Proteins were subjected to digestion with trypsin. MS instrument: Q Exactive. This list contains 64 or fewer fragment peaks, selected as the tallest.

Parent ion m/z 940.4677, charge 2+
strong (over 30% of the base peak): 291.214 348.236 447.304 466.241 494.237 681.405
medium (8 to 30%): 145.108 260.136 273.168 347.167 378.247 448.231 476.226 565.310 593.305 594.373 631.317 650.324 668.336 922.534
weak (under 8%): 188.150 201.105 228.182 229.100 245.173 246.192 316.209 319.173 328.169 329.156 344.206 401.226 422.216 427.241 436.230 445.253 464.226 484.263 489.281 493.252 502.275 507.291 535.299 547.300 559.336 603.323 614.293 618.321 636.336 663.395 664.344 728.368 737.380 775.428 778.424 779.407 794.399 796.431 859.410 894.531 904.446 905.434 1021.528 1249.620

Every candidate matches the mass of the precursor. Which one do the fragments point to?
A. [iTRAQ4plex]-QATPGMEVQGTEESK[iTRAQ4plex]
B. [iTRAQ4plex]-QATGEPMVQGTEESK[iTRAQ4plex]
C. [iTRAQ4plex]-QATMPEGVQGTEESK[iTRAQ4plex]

Select B ([iTRAQ4plex]-QATGEPMVQGTEESK[iTRAQ4plex]). The number of matched b and y ions is 11 for A, 15 for B and 11 for C.

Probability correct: 99%
Ion assignments:
m/z 291.214: y1
m/z 145.108: tag ion
m/z 378.247: y2
m/z 273.168: b1
m/z 631.317: b5
m/z 794.399: y6
m/z 502.275: b4
m/z 507.291: y3
m/z 905.434: y7-NH3
m/z 603.323: a5
m/z 1249.620: y10
m/z 427.241: b3-H2O
m/z 245.173: a1
m/z 489.281: y3-H2O
m/z 344.206: b2
m/z 636.336: y4
m/z 614.293: b5-NH3
m/z 728.368: b6
m/z 445.253: b3
m/z 1021.528: y8
m/z 904.446: y7-H2O
m/z 618.321: y4-H2O
m/z 484.263: b4-H2O
m/z 737.380: y5
m/z 859.410: b7
m/z 316.209: a2